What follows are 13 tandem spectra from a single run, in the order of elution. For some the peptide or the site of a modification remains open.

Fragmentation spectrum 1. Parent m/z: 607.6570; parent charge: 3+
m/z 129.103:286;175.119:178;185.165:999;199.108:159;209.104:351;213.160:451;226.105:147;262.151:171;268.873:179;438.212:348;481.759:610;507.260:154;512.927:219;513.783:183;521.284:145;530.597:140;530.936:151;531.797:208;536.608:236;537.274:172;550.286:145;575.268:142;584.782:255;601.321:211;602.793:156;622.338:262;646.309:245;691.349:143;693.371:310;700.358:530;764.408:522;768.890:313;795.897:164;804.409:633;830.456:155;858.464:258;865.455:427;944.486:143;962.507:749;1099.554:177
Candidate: VIAHGKDHPTAATKMSR as its M+1 isotope (almost certain, 99%)
Ions assigned: 175.119 y1, 185.165 a2, 199.108 PT internal, 209.104 AH internal, 213.160 b2, 262.151 y2, 438.212 HGKD internal, 481.759 y9 2+, 512.927 y14 3+, 521.284 y4, 536.608 y15 3+, 550.286 y10 2+, 601.321 precursor-H2O 3+, 622.338 y5, 691.349 y13-H2O 2+, 693.371 y6, 700.358 y13 2+, 764.408 y7, 768.890 y14 2+, 795.897 y15-NH3 2+, 804.409 y15 2+, 858.464 b8, 865.455 y8, 944.486 y9-H2O, 962.507 y9, 1099.554 y10

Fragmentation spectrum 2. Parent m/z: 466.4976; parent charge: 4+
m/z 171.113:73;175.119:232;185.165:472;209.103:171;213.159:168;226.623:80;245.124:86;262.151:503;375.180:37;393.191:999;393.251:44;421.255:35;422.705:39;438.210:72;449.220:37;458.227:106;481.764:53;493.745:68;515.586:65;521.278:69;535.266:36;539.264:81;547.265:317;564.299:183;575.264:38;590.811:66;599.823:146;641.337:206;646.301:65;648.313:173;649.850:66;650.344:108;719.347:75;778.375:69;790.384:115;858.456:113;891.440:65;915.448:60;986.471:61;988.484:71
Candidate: unknown

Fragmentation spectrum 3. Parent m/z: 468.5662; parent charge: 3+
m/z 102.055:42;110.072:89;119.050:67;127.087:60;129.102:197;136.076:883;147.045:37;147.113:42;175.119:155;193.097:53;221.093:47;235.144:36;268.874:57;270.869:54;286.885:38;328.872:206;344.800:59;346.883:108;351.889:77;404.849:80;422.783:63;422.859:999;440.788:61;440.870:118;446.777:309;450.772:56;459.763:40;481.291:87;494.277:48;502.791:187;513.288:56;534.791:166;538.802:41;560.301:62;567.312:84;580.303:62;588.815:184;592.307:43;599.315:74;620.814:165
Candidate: YGDGPRPPK(+43.01)M(+15.99)AR (less likely, 35%)
Ions assigned: 136.076 imm. Y, 175.119 y1, 193.097 a2, 221.093 b2, 502.791 y9-CH4SO 2+, 534.791 y9 2+, 560.301 y10-CH4SO 2+, 588.815 y11-CH4SO 2+, 592.307 y10 2+, 620.814 y11 2+

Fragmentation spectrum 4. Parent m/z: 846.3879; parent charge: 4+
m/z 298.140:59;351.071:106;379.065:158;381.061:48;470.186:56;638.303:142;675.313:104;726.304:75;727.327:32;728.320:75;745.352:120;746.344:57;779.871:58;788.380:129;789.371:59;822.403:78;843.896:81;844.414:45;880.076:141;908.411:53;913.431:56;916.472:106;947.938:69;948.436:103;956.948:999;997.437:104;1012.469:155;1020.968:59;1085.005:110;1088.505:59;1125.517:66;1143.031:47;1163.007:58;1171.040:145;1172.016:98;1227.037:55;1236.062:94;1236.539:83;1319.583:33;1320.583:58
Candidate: VSQGSK(+43.01)DPAEGDGAQPEETPRDGDKPEETQGK (less likely, 30%) / (+43.01)-VSQGSKDPAEGDGAQPEETPRDGDKPEETQGK (less likely, 10%)
Ions assigned (first sequence): 298.140 b3-NH3, 470.186 PAEGD internal, 638.303 y17 3+, 727.327 b21 3+, 728.320 b7-NH3, 745.352 b7, 788.380 y7, 843.896 y15 2+, 880.076 y25 3+, 908.411 y16 2+, 913.431 b9, 916.472 y8, 947.938 y17-H2O 2+, 948.436 y17-NH3 2+, 956.948 y17 2+, 1012.469 y18-NH3 2+, 1020.968 y18 2+, 1085.005 y20 2+, 1088.505 y10, 1171.040 y22 2+, 1227.037 y23-NH3 2+, 1319.583 y25 2+

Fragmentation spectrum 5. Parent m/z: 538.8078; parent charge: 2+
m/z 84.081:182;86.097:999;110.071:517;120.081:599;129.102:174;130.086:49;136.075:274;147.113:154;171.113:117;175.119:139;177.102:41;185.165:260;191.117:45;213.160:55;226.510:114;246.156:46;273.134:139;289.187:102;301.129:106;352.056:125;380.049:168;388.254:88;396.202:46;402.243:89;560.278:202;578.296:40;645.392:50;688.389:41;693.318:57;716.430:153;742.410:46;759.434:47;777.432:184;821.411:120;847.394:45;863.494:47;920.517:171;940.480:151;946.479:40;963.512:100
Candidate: unidentified

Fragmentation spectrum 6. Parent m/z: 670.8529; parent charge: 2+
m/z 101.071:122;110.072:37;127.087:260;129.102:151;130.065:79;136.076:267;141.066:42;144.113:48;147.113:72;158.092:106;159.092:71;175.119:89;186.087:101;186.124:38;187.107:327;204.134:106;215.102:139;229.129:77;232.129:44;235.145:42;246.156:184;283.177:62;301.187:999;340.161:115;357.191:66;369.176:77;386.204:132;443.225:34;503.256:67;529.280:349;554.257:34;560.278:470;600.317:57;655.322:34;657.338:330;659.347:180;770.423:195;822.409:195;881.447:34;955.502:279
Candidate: DVK(+43.01)GQIGAPMPGK (highly likely, 90%)
Ions assigned: 101.071 imm. Q, 129.102 y1-H2O, 147.113 y1, 158.092 GQ-CO internal, 186.087 GQ internal, 186.124 y2-H2O, 187.107 a2, 204.134 y2, 215.102 b2, 229.129 K(+43.01)G internal, 283.177 y3-H2O, 301.187 y3, 369.176 b3-NH3, 386.204 b3, 443.225 b4, 529.280 y5, 554.257 b5-NH3, 560.278 b11-H2O 2+, 600.317 y6, 657.338 y7, 770.423 y8, 881.447 y9-NH3, 955.502 y10

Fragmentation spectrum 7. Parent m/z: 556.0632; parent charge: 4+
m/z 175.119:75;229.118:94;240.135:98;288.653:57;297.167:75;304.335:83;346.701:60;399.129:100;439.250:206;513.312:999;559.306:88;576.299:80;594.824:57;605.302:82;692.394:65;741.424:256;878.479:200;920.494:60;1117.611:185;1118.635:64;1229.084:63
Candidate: RHQK(+43.01)VVEIAPAAHLDPQLR (about even, 60%) / (+43.01)-RHQKVVEIAPAAHLDPQLR (less likely, 30%)
Ions assigned (first sequence): 175.119 y1, 229.118 VE internal, 240.135 APA internal, 288.653 b4-NH3 2+, 297.167 b4 2+, 346.701 b5 2+, 513.312 y4, 559.306 y10 2+, 576.299 b4-NH3, 594.824 y11 2+, 605.302 PAAHLD internal, 692.394 b5, 741.424 y6, 878.479 y7, 920.494 b7, 1117.611 y10

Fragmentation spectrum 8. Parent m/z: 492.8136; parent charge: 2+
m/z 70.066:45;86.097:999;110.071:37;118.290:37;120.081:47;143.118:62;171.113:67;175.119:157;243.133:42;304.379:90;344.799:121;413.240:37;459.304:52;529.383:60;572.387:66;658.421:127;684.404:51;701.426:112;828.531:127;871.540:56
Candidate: IGIEIIK(+43.01)R (highly likely, 85%)
Ions assigned: 86.097 imm. L/I, 143.118 a2, 171.113 b2, 175.119 y1, 243.133 IE internal, 413.240 b4, 459.304 y3, 572.387 y4, 684.404 y5-NH3, 701.426 y5, 871.540 y7

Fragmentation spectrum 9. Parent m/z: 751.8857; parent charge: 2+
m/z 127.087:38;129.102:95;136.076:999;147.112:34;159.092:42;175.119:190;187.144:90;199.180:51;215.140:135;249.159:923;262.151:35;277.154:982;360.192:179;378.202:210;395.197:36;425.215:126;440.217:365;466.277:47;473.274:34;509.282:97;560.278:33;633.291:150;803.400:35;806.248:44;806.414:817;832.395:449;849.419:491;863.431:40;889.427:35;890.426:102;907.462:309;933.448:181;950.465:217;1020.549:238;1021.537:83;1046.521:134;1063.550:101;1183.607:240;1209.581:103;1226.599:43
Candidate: YLYLTPQDYK(+43.01)R (highly likely, 90%)
Ions assigned: 136.076 imm. Y, 175.119 y1, 187.144 LT-CO internal, 215.140 LT internal, 249.159 a2, 277.154 b2, 360.192 YLT-H2O internal, 378.202 YLT internal, 425.215 y6 2+, 440.217 b3, 509.282 y3, 832.395 y6-NH3, 849.419 y6, 933.448 y7-NH3, 950.465 y7, 1046.521 y8-NH3, 1063.550 y8, 1209.581 y9-NH3

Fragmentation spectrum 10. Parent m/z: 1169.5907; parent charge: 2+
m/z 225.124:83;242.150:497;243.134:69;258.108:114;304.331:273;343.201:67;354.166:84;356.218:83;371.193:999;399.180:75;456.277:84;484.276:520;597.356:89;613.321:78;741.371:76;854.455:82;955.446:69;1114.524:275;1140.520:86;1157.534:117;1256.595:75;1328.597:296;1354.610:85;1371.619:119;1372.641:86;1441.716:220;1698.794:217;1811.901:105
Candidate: IQEIIEQLDVTTSEYEK(+43.01)EK (more likely than not, 80%)
Ions assigned: 225.124 b2-NH3, 242.150 b2, 243.134 EI internal, 258.108 QE internal, 343.201 a3, 354.166 b3-NH3, 356.218 EII internal, 371.193 b3, 484.276 b4, 597.356 b5, 854.455 b7, 955.446 y7, 1140.520 y9-NH3, 1157.534 y9, 1256.595 y10, 1354.610 y11-NH3, 1371.619 y11

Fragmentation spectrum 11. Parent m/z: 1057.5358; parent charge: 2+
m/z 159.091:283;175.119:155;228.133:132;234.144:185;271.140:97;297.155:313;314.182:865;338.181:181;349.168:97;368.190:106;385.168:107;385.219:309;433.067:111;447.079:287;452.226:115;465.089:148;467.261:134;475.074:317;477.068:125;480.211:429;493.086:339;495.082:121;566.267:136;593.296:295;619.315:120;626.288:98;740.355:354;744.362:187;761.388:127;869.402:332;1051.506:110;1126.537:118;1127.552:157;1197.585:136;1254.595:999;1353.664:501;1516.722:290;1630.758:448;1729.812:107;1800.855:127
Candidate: AAK(+43.01)AVNYVGAGTVEFIMDSK (highly likely, 90%)
Ions assigned: 228.133 VGA internal, 234.144 y2, 297.155 b3-NH3, 314.182 b3, 349.168 y3, 368.190 b4-NH3, 385.219 b4, 467.261 b5-NH3, 480.211 y4, 593.296 y5, 740.355 y6, 744.362 b7-NH3, 761.388 b7, 869.402 y7, 1051.506 y9-H2O, 1126.537 y10, 1197.585 y11, 1254.595 y12, 1353.664 y13, 1516.722 y14, 1630.758 y15, 1729.812 y16, 1800.855 y17

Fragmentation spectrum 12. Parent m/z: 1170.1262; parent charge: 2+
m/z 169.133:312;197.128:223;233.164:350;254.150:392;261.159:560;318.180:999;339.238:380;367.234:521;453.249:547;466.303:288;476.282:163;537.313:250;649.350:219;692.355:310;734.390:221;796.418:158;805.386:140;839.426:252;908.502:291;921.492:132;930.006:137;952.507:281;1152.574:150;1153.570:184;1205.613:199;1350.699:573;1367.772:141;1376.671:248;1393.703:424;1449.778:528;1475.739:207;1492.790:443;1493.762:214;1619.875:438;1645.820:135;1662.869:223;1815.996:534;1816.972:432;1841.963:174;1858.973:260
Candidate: IFGYPVGIVGNNGVLFSESAK(+43.01)K (more likely than not, 75%)
Ions assigned: 169.133 PV-CO internal, 197.128 PV internal, 233.164 a2, 254.150 PVG internal, 261.159 b2, 318.180 b3, 367.234 PVGI internal, 466.303 PVGIV internal, 476.282 y4, 692.355 y6, 734.390 b7, 839.426 y7, 921.492 y18-NH3 2+, 930.006 y18 2+, 952.507 y8, 1205.613 y11-NH3, 1376.671 y13-NH3, 1393.703 y13, 1475.739 y14-NH3, 1492.790 y14, 1662.869 y16, 1841.963 y18-NH3, 1858.973 y18

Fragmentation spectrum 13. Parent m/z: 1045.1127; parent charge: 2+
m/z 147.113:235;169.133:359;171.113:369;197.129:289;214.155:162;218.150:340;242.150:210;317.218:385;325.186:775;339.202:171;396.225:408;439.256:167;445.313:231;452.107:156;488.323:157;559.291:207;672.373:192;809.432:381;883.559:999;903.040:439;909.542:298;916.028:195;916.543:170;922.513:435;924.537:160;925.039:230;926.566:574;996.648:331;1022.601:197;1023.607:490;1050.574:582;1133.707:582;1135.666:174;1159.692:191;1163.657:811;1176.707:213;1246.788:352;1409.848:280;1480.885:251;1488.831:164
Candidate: unassigned

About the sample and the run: Sample species: Homo sapiens. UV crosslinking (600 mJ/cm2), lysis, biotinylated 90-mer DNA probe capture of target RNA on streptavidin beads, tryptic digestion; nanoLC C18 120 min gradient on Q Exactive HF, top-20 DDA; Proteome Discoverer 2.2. Sample details: strain: SH-SY5Y; material: cells; genotype: stably expressing Tau minigene; treatment: Tau minigene pre-mRNA probe pull-down; extract: RNA antisense purification after UV crosslinking. Digestion enzyme: trypsin. Instrument: Q Exactive HF, HCD.